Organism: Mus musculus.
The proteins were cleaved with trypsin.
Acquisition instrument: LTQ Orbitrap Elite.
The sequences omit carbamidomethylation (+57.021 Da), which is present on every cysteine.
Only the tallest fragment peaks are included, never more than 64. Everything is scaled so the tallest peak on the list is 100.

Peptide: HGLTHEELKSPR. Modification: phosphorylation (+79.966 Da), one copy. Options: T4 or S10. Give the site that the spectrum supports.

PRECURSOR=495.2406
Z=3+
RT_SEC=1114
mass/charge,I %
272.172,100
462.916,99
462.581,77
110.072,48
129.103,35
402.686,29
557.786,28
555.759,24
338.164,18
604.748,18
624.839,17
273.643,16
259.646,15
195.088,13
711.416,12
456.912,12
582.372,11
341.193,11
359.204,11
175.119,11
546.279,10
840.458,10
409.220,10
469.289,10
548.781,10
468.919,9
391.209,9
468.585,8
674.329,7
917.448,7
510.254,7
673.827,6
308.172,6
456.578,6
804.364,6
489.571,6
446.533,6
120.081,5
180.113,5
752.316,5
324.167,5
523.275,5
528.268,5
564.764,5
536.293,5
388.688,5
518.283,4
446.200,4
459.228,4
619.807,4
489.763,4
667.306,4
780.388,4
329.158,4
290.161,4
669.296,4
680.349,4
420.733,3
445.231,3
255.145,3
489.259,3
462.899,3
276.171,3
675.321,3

Take b5^2 at 273.643, b6^2 at 338.164 and b7^2 at 402.686: this evidence fits S10 and not T4. The residue carrying it is S10: HGLTHEELKS(ph)PR.

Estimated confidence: very strong
Peak identities:
110.072,Imm-H
175.119,y1
195.088,b2
255.145,y2-17
272.172,y2
273.643,b5^2
290.161,b3-18
308.172,b3
329.158,b6-18^2
338.164,b6^2
341.193,y3-98
391.209,b4-18
402.686,b7^2
409.220,b4
420.733,y7-98^2
459.228,b8^2
462.581,precursor-98^3
462.916,precursor-98^3 isotope
469.289,y4-98
489.259,y8-98^2
489.763,y8-98^2 isotope
518.283,a5
523.275,b9^2
528.268,b5-18
546.279,b5
557.786,b10-98^2
582.372,y5-98
624.839,y11-98^2
673.827,y11^2
674.329,y11^2 isotope
675.321,b6
680.349,y5
711.416,y6-98
804.364,b7
840.458,y7-98
917.448,b8